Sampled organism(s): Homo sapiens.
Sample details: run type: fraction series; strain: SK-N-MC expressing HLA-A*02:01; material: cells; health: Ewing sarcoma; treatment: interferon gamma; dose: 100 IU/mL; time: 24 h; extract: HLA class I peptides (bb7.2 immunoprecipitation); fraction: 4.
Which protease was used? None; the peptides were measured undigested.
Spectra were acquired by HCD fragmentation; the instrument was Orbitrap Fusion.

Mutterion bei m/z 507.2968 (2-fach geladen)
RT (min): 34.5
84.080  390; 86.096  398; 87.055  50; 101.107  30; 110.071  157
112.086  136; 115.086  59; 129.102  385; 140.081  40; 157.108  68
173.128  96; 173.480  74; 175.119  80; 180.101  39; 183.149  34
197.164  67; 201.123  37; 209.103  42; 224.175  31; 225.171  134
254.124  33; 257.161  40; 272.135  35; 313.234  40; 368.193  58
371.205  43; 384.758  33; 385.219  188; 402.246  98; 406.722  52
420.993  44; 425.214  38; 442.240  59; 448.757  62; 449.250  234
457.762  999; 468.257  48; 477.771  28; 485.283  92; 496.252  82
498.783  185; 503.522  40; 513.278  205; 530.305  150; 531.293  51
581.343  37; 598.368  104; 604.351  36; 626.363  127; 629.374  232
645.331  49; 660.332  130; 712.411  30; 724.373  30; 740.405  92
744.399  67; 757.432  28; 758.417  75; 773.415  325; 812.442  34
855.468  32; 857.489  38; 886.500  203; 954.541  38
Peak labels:
629.374	y6
744.399	y7 +D
857.489	y8 +L
385.219	b3 +RLD
442.240	b4 +G
513.278	b5 +A
626.363	b6 +L
740.405	b7 +N
448.757	b8²⁺ +R
257.161	y2-NH3
371.205	y3-NH3
368.193	b3-NH3
425.214	b4-NH3
496.252	b5-NH3
485.283	a5
598.368	a6
712.411	a7
498.783	precursor-NH3²⁺
86.096	Imm-L/I
87.055	Imm-N
112.086	Imm-R-NH3
Sequence: RLDGALNRV
Conf.: 0.50
Competing matches: RLDGAINRV (0.50)
The I/L forms fit the peaks equally well.
Neutral mass: 1012.579 Da